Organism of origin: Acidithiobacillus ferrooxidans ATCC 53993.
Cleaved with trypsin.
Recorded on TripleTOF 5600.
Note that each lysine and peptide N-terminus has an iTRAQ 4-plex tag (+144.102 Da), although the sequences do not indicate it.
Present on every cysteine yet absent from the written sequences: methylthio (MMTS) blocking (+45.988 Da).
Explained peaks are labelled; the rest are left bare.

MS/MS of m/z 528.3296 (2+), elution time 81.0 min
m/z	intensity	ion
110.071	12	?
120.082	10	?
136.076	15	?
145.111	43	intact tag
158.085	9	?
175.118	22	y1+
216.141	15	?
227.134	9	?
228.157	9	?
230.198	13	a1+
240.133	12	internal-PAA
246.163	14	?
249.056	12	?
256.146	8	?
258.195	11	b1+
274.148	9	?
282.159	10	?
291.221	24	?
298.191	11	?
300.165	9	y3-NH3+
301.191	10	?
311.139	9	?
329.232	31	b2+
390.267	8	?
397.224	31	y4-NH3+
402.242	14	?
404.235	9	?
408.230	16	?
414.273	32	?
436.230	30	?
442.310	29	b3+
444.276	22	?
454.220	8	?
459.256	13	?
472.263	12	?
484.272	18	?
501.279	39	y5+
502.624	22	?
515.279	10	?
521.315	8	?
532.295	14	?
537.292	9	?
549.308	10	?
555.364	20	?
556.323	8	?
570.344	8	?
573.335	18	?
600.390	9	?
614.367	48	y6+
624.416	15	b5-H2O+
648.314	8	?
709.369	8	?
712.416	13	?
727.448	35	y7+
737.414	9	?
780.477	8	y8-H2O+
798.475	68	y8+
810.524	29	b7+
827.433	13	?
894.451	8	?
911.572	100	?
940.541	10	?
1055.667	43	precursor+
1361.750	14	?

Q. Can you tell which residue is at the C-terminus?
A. R (arginine).

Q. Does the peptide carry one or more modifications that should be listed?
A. No, none.

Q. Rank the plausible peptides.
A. LAILSPAAR
Probability: 99%
Also possible: n/a

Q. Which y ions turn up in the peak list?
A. y1, y5, y6, y7 and y8.

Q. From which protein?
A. Phosphoserine phosphatase (serB, A0A2W1KL98), residues 6 to 14.